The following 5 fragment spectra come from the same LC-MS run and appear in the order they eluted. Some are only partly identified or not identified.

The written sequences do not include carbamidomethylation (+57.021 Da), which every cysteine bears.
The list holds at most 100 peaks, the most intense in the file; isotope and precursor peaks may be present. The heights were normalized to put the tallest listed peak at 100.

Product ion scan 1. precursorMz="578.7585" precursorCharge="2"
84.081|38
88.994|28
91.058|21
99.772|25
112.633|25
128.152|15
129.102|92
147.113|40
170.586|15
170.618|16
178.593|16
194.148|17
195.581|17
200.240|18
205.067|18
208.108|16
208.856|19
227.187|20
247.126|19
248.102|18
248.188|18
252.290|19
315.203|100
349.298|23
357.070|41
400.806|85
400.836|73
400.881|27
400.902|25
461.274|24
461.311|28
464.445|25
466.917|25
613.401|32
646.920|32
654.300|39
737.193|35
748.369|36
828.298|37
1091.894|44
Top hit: unassigned

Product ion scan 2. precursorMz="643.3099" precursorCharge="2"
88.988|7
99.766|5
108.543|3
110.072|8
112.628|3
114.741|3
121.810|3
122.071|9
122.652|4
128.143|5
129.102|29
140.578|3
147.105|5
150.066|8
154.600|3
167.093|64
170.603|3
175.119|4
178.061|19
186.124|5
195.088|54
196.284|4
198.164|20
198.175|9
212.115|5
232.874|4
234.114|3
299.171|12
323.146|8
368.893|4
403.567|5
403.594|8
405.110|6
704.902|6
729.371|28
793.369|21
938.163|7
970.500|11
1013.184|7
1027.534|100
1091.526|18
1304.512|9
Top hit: unknown

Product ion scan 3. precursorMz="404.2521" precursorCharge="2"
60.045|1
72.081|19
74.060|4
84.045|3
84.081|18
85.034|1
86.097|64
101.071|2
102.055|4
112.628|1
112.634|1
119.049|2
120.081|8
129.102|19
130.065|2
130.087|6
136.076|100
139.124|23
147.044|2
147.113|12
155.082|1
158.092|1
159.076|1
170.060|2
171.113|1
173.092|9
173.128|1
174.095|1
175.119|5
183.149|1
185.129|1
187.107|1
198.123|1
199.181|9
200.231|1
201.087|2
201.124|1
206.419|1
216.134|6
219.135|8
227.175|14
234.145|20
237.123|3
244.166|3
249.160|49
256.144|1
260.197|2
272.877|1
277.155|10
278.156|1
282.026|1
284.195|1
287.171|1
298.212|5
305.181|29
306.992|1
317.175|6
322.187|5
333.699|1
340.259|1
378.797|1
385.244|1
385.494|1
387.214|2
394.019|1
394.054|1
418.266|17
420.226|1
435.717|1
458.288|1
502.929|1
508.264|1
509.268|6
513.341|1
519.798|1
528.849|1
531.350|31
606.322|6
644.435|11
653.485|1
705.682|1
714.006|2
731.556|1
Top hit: YLLLASK
P(correct): 98%
PTMs: none
Error: -0.7 ppm
What each peak is: 147.113 (y1); 234.145 (y2); 305.181 (y3); 418.266 (y4); 531.350 (y5); 644.435 (y6); 277.155 (b2); 129.102 (y1-H2O); 130.087 (y1-NH3); 216.134 (y2-H2O); 287.171 (y3-H2O); 201.124 (y4-NH3²⁺); 513.341 (y5-H2O); 249.160 (a2); 159.076 (int(AS)); 185.129 (int(LA)); 199.181 (int(LL-CO)); 227.175 (int(LL)); 298.212 (int(LLA)); 340.259 (int(LLL)); 385.244 (int(LLAS)); 60.045 (S immonium); 84.081 (K-NH3 immonium); 86.097 (L/I immonium); 136.076 (Y immonium); 278.156 (b2+i)

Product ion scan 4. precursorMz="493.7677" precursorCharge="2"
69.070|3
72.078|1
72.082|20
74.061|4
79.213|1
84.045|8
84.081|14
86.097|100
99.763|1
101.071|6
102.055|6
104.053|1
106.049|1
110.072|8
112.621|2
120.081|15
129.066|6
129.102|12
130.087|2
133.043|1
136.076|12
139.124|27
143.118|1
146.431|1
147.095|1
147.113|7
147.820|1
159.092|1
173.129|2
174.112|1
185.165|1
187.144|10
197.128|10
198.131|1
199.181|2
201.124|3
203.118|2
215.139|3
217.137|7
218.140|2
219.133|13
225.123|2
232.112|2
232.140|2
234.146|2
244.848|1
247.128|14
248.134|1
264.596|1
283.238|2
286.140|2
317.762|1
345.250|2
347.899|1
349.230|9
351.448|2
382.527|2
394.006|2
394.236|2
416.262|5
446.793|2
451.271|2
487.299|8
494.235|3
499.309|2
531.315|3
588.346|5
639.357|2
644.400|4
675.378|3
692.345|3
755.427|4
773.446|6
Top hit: [Gln->pyro-Glu]-QLSSTAQLR
P(correct): 70%
What each peak is: 416.262 (y3); 487.299 (y4); 588.346 (y5); 675.378 (y6); 225.123 (b2); 84.045 (a1); 197.128 (a2); 74.061 (T immonium); 86.097 (L/I immonium); 101.071 (Q immonium); 198.131 (a2+i)

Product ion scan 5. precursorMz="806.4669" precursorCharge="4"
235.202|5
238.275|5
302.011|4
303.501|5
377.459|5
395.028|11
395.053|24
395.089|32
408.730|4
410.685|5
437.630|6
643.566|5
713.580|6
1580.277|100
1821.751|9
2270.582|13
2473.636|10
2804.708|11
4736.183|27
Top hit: no confident match

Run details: The biological source of the sample is Schistosoma mansoni. The study maps the proteins of the esophagus and gut of adult Schistosoma mansoni to find vaccine candidates targeted by protective immunity. Dissected esophageal fragments and male heads were compared by shotgun proteomics with the posterior third of the male body, used as a reference proteome for relative quantification. Recorded for this sample: material: esophageal fragment; time: adult, 45 days after mouse infection. Digest: trypsin.